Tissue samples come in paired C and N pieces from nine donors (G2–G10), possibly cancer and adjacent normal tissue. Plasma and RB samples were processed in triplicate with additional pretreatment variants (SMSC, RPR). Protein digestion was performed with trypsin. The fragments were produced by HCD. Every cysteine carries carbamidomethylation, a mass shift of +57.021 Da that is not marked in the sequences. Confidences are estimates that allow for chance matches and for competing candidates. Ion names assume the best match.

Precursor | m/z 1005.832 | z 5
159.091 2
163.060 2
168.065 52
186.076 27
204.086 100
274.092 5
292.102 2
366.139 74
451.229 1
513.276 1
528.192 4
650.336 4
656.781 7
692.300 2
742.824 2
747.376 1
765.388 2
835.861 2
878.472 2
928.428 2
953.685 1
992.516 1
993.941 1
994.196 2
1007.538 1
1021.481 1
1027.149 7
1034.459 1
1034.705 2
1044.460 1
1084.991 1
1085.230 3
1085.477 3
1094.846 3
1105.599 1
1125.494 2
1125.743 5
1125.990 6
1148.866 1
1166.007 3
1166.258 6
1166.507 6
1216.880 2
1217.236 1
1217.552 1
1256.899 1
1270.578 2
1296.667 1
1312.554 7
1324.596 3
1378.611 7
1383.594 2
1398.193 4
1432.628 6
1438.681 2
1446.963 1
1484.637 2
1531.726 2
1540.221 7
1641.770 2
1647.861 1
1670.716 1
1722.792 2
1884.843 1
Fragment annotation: y5 (513.276), y6 +H (650.336), y8 +YD (928.428), y12 (1312.554), y12^2 (656.781), y13 +A (1383.594), y13^2 (692.300), y14 +T (1484.637), y14^2 (742.824), y15 +W (1670.716), y15^2 (835.861), y17 +LT (1884.843), b4 (451.229), b8 (765.388), b9 +I (878.472), b10 +N (992.516), b11 +L (1105.599), b8-H2O (747.376), ox HexNAc-2H2O (168.065), ox HexNAc-H2O (186.076), ox HexNAc (204.086), ox NeuAc-H2O (274.092), ox NeuAc (292.102), ox HexHexNAc (366.139), ox Hex2HexNAc (528.192), Y1^3 (1027.149), Y2^3 (1094.846), Y3^3 (1148.866), Y5^3 (1256.899), Y0^2 (1438.681), Y1^2 (1540.221), Y2^2 (1641.770), Y3^2 (1722.792), immonium W (159.091)
Assignment: AEIHGGSLINLTWTAPGDDYDHGTAHK plus an N-glycan near 2148 Da; its composition is open, taking the precursor as the M+1 isotope peak
Certainty: 0.90
Next best: nothing close